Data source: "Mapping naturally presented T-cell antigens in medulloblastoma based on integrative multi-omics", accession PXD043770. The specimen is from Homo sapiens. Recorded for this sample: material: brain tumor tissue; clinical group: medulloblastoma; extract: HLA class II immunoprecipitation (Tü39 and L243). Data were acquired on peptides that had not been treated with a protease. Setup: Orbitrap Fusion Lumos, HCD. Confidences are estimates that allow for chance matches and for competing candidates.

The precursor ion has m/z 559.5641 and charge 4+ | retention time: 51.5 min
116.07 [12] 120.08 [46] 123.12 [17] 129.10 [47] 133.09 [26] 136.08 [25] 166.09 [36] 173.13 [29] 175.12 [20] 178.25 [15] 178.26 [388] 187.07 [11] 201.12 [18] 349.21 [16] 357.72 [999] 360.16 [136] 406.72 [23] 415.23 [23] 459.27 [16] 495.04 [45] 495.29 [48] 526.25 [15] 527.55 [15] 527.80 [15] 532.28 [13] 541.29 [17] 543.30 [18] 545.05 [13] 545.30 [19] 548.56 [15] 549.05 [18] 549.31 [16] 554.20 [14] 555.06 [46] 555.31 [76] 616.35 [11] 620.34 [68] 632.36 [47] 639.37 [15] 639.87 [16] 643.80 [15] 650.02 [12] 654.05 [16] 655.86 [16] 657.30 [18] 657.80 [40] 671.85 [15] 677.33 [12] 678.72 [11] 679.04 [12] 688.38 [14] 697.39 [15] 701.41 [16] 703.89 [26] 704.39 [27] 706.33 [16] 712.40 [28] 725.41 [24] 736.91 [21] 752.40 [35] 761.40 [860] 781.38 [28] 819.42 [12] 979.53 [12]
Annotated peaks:
m/z 175.12: y1
m/z 349.21: y6-NH3²⁺
m/z 357.72: y6²⁺
m/z 406.72: b6²⁺
m/z 415.23: y7²⁺
m/z 459.27: y4
m/z 495.04: y17⁴⁺
m/z 495.29: y17⁴⁺ iso1
m/z 526.25: internal PLAED
m/z 555.06: p-H2O⁴⁺
m/z 555.31: p-NH3⁴⁺
m/z 620.34: y11²⁺
m/z 639.37: b11²⁺
m/z 639.87: b11²⁺ iso1
m/z 650.02: b17³⁺
m/z 655.86: y12²⁺
m/z 703.89: b12²⁺
m/z 704.39: b12²⁺ iso1
m/z 712.40: y13²⁺
m/z 752.40: b13-H2O²⁺
m/z 761.40: b13²⁺
m/z 979.53: b8-NH3
Sequence: EELRQRLAPLAEDVRGNLR
How sure: very strong, 99%
PTMs: none
Chemical formula: C94H163N33O30
Bond coverage: 10 of 18
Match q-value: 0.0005
Source protein: Apolipoprotein A-IV (APOA4, P06727)
Residues the ladder does not order: L3-R6, P9-A11, V14-R15, G16-N17